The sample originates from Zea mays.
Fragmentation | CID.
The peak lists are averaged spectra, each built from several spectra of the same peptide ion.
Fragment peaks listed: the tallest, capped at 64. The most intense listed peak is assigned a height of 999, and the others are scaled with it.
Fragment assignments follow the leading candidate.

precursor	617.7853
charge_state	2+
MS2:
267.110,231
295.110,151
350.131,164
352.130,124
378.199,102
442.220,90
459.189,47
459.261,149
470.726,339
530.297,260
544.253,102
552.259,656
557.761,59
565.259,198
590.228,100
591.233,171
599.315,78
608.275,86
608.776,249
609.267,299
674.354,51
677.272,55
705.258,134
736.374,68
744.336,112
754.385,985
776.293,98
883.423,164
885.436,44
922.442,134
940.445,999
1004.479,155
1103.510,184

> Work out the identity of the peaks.
267.110 a2
295.110 b2
350.131 internal YGE
352.130 b3
442.220 y8^2
459.261 y4
470.726 y9^2
530.297 y5
552.259 y10^2
599.315 y6-18
608.776 precursor-18^2
609.267 precursor-17^2
677.272 a6
705.258 b6
736.374 y7-18
754.385 y7
776.293 b7
883.423 y8
922.442 y9-18
940.445 y9
1103.510 y10

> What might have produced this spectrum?
MYGEHSANLGR
Confidence: high, 99%